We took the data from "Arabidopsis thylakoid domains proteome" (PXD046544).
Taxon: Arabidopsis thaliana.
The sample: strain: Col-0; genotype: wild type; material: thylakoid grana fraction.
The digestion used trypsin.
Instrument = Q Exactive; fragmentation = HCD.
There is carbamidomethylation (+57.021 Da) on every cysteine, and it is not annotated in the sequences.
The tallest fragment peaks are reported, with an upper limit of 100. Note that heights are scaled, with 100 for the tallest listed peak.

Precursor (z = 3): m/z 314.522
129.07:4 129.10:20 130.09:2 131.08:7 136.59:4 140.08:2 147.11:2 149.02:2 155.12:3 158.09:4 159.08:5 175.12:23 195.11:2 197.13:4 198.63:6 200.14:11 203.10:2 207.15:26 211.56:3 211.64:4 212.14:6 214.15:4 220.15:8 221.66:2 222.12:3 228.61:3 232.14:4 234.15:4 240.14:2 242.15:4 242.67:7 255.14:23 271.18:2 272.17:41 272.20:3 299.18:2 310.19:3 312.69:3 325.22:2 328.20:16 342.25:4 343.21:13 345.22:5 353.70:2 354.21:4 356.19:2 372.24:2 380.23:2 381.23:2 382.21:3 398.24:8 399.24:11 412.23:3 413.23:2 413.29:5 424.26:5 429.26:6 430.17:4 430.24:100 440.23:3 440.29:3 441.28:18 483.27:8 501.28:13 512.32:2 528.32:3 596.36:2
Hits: {"AKQIASAPR": "high, 99%"}
Theoretical neutral mass: 940.5454 Da
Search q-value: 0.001
Protein's organism: Arabidopsis thaliana
Peak assignments: 430.24 y4 | 272.17 y2 | 175.12 y1 | 255.14 y2-NH3 | 441.28 b4 | 328.20 b3 | 501.28 y5 | 343.21 y3 | 200.14 b2 | 483.27 y5-H2O | 131.08 int(AS-CO) | 212.14 b4-H2O++ | 413.29 a4 | 159.08 int(AS) | 424.26 b4-NH3 | 158.09 y1-NH3 | 136.59 y2++ | 242.15 int(QI) | 214.15 int(QI-CO) | 412.23 y4-H2O | 310.19 b3-H2O | 596.36 y6-H2O | 512.32 b5